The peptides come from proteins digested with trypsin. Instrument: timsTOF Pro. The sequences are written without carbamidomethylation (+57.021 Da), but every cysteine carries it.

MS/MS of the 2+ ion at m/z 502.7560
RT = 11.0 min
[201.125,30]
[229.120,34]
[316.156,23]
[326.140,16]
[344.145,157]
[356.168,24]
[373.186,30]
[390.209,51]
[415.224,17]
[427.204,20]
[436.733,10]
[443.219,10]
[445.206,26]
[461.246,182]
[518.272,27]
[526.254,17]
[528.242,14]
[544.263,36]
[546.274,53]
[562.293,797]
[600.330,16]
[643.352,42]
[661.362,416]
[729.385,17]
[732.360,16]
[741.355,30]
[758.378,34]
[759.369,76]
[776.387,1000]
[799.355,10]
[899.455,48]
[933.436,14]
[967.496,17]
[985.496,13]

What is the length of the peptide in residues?
9 amino acid residues.

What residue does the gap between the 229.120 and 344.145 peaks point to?
For a gap of 115.025, the match is aspartate (D), with residue mass 115.027.

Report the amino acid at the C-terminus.
S = serine.

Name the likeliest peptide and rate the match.
DIDSLAQRS
Confidence in the match: almost certain, 99%

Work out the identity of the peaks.
776.387 = y_7; 661.362 = y_6; 461.246 = y_4; 344.145 = b_3; 759.369 = y_7-NH3; 390.209 = y_3; 899.455 = b_8; 643.352 = y_6-H2O; 544.263 = b_5; 229.120 = b_2; 758.378 = y_7-H2O; 201.125 = a_2; 373.186 = y_3-NH3; 526.254 = b_5-H2O

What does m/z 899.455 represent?
m/z 899.455 represents b_8, namely the first 8 residues (DIDSLAQR), charge 1+.